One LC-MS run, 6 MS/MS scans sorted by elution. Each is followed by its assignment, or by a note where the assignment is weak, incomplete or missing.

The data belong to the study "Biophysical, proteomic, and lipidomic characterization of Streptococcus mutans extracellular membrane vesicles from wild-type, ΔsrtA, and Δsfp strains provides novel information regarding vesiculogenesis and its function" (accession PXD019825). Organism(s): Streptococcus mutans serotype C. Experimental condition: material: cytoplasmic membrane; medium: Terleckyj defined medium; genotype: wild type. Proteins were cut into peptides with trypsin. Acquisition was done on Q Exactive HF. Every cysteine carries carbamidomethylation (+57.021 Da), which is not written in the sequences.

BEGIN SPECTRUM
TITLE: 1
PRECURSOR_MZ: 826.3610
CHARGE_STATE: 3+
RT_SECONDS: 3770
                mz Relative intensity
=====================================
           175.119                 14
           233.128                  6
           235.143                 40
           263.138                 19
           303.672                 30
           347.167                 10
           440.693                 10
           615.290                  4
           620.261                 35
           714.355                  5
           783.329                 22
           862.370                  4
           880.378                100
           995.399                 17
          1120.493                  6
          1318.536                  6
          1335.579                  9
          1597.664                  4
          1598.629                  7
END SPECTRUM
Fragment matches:
ion	m/z
y1	175.119
a2	235.143
b2	263.138
y3	347.167
y8++	440.693
y6	620.261
b6	714.355
y7	783.329
y8-H2O	862.370
y8	880.378
y9	995.399
b9	1120.493
b11	1335.579
Top candidate: YVLSNHYQDTNFDPYGSEGDR
How sure: 99%
Other contenders: nothing close
Precursor error: +1.8 ppm
Share of listed intensity explained: 84%
Protein match: Dipeptidase (IGS65_001815, A0AAX1K648)
Residues: 283-303
Observed mass: 2476.061 Da

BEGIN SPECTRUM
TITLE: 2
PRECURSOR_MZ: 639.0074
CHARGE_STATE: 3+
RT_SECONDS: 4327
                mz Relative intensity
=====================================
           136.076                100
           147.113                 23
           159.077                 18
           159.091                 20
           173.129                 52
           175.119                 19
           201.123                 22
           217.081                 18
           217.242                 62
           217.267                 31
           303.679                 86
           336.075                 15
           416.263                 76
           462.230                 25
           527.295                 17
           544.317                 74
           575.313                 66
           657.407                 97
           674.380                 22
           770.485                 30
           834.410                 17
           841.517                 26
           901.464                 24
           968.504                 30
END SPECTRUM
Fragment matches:
ion	m/z
y1	175.119
y4	462.230
y5	575.313
y6	674.380
y7	834.410
y17++	901.464
b10	968.504
Top candidate: LGEGVRELGGLCVIGTER
How sure: 90%
Other contenders: nothing close
Precursor error: +0.6 ppm
Share of listed intensity explained: 21%
Protein match: Protein translocase subunit SecA (secA, Q8DSF0)
Residues: 496-513
Observed mass: 1914.000 Da

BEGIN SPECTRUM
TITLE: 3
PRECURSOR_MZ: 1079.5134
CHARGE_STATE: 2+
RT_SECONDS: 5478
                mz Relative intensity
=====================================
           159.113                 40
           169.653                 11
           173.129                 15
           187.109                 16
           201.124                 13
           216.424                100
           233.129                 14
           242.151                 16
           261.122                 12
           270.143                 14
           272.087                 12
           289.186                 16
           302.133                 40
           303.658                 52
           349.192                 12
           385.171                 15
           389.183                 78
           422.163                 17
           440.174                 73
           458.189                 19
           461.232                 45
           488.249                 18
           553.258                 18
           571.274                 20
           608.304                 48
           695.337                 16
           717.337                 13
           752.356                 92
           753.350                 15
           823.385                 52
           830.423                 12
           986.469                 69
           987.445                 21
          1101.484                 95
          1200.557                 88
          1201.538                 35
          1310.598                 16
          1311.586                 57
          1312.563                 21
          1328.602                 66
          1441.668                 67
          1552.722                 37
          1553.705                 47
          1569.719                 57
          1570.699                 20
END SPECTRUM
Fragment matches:
ion	m/z
a2	159.113
b2	187.109
y2-NH3	201.124
internal-IQ	242.151
y3	289.186
b3	302.133
b5-H2O	458.189
y5	461.232
b6-H2O	571.274
y6	608.304
y7	695.337
b7	717.337
y8	752.356
y9	823.385
b8	830.423
y10	986.469
y11	1101.484
y12	1200.557
y13-H2O	1310.598
y13-NH3	1311.586
y13	1328.602
y14	1441.668
y15-NH3	1552.722
Top candidate: SVDSSIQIQVDYAGSFGDAAK
How sure: 99%
Other contenders: nothing close
Precursor error: -4.8 ppm
Share of listed intensity explained: 59%
Protein match: BMP family protein (lpp, Q4U3W7)
Residues: 188-208
Observed mass: 2157.012 Da

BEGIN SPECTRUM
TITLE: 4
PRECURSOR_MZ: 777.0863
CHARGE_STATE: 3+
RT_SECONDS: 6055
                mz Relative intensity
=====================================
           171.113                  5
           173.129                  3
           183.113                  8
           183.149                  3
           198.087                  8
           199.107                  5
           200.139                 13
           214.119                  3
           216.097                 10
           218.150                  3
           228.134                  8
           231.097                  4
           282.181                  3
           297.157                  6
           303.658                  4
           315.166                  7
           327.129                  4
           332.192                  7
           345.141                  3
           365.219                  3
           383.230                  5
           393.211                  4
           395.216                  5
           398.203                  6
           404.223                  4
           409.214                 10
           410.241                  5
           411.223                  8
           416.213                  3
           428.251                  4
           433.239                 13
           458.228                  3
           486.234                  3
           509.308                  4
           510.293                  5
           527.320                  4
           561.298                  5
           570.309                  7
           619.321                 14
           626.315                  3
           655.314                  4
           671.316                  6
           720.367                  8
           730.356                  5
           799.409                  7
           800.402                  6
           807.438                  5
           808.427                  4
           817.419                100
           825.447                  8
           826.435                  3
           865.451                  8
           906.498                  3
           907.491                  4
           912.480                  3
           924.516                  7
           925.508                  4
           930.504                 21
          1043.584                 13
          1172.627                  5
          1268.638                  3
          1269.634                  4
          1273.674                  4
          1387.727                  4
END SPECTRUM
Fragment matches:
ion	m/z
internal-PT-CO	171.113
internal-NT-H2O	198.087
internal-PT	199.107
a2	200.139
internal-VN	214.119
internal-NT	216.097
y2	218.150
b2	228.134
internal-TE	231.097
b3-H2O	297.157
b3	315.166
internal-NTE-H2O	327.129
y3	332.192
internal-NTE	345.141
y7++	409.214
b4-H2O	410.241
b4-NH3	411.223
y4-NH3	416.213
b4	428.251
y4	433.239
internal-PTWT	486.234
b5-H2O	509.308
b5-NH3	510.293
b5	527.320
y5	619.321
internal-PTWTNA	671.316
y6	720.367
y7-H2O	799.409
y7	817.419
b8-H2O	825.447
b8-NH3	826.435
b9-H2O	924.516
y8	930.504
y9	1043.584
y10	1172.627
b12-H2O	1268.638
b12-NH3	1269.634
y11	1273.674
y12	1387.727
Top candidate: QVSLVNTTVNTELLPTWTNAK
How sure: 99%
Other contenders: nothing close
Precursor error: +1.9 ppm
Share of listed intensity explained: 75%
Observed mass: 2328.237 Da

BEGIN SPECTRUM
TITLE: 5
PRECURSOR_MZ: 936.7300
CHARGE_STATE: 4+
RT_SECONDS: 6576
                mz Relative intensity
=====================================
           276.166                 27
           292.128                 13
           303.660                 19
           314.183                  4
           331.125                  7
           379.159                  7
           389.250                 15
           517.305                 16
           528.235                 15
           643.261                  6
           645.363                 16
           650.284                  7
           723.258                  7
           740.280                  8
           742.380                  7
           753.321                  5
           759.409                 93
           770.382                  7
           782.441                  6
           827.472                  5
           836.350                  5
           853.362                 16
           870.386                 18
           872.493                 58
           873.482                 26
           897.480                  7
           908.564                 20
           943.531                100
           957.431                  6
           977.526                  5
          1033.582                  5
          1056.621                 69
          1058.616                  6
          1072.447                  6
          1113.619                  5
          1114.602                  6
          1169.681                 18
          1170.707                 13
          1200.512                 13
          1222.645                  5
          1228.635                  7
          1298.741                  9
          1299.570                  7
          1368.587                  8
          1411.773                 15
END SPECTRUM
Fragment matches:
ion	m/z
y2	276.166
internal-YQ	292.128
y5-H2O++	314.183
internal-SDQ	331.125
internal-SYQ	379.159
y3	389.250
y4	517.305
b5	528.235
b6	643.261
y5	645.363
b7-NH3	740.280
y6-NH3	742.380
y6	759.409
y14++	827.472
b8-NH3	853.362
b8	870.386
y7	872.493
y8	943.531
b9	957.431
y18++	1033.582
y9	1056.621
b10	1072.447
y10	1169.681
b11	1200.512
y21++	1222.645
b12	1299.570
b13-H2O	1368.587
y12	1411.773
Top candidate: LDNNADNLSDQVSYQLEVANKNQLLAINQQLTR picked at isotope +1
How sure: 90%
Other contenders: nothing close
Share of listed intensity explained: 78%
Observed mass: 3742.891 Da (M+1 peak)

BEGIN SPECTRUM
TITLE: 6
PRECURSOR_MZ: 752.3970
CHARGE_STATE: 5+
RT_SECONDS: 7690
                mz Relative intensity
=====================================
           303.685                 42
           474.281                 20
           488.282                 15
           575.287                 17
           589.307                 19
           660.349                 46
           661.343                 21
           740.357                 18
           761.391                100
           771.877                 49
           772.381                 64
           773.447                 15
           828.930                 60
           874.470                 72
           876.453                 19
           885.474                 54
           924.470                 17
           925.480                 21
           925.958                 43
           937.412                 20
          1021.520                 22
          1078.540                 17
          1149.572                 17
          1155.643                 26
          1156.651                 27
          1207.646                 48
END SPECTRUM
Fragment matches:
ion	m/z
b10++	575.287
b7-H2O	761.391
y14++	772.381
y15++	828.930
b8-H2O	874.470
y16-H2O++	876.453
y16++	885.474
y9	924.470
y20++	1078.540
b10	1149.572
Top candidate: VTDYKTALQELLQVDGDVLIDYEVLKESGPAHAK
How sure: 60%
Other contenders: nothing close
Observed mass: 3756.949 Da